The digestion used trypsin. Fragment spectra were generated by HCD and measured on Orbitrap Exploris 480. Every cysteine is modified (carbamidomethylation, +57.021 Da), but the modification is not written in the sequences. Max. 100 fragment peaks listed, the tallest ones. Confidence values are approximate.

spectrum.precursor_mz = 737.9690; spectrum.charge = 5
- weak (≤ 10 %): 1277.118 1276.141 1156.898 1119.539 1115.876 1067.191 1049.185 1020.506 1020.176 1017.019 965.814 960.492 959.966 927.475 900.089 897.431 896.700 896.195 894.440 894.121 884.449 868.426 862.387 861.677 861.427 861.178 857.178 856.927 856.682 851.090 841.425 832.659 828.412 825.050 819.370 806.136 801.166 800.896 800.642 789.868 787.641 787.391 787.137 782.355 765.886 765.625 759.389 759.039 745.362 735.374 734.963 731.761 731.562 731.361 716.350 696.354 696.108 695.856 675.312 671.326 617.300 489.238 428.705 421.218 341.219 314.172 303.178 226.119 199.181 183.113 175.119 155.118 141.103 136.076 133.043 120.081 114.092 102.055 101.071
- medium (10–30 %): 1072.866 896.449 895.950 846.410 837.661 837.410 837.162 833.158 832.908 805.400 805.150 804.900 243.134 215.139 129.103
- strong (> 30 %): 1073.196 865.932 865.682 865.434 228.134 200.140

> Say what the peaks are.
y1 175.119, y2 303.178, y4 489.238, y5 617.300, y6 745.362, y13++ 789.868, y14++ 846.410, y15++ 895.950, y17++ 1017.019, y21++ 1276.141, y21+++ 851.090, y23+++ 927.475, y24+++ 965.814, y25+++ 1020.176, y26+++ 1049.185, y27+++ 1072.866, y28+++ 1115.876, b2 228.134, b3 341.219, y7-NH3++ 428.705, y14-H2O++ 837.410, a2 200.140, internal LEA 314.172, immonium Q 101.071, immonium E 102.055, immonium F 120.081, immonium Y 136.076, y15++ isotope 896.449, y25+++ isotope 1020.506, y27+++ isotope 1073.196

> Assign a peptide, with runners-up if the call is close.
NILEASYDTKFEEINKVLFSREEGQQQGEQR (very strong, 99%)

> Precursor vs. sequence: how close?
Using the theoretical m/z of 737.9677, one obtains an error of +1.8 ppm.

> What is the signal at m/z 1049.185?
The ion observed at m/z 1049.185 is y26+++. It represents the last 26 residues (SYDTKFEEINKVLFSREEGQQQGEQR), charge 3+.

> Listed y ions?
y1, y2, y4, y5, y6, y13, y14, y15, y17, y21, y23, y24, y25, y26, y27 and y28.